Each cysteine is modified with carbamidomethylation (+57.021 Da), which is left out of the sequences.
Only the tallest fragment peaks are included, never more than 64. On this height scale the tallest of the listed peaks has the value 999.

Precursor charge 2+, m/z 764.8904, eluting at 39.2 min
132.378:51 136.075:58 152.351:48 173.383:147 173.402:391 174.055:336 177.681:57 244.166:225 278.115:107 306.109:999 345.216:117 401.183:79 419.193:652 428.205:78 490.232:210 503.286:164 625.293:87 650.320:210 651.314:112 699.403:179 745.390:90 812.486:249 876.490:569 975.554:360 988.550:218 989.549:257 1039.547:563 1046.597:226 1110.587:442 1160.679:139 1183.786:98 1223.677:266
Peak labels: 136.075 Imm-Y | 244.166 y2 | 278.115 a2 | 306.109 b2 | 345.216 y3 | 401.183 b3-H2O | 419.193 b3 | 490.232 b4 | 503.286 y5 | 650.320 y6 | 699.403 y7-CH4SO | 745.390 y7-H2O | 812.486 y8-CH4SO | 876.490 y8 | 975.554 y9-CH4SO | 1039.547 y9 | 1046.597 y10-CH4SO | 1110.587 y10 | 1223.677 y11
Assignment: SW(diox)LAYLLM(ox)GTTPK
How sure: probable, 90%
PTMs: dioxidation on W2 and oxidation on M8
Precursor mass error: +1.3 ppm
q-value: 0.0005
From protein: DNA-directed RNA polymerase subunit beta' (rpoC, A0A0D8FX28)
Organism: Ferrimicrobium acidiphilum

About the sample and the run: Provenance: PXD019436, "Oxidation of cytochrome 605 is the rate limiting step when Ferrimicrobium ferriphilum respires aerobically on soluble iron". Biological source: Ferrimicrobium acidiphilum DSM 19497. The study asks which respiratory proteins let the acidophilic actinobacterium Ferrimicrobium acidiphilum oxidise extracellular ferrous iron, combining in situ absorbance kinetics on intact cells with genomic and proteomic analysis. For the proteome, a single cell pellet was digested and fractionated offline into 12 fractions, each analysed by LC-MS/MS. For digestion, trypsin was used. The measurements used Orbitrap Fusion as the mass spectrometer and HCD for fragmentation.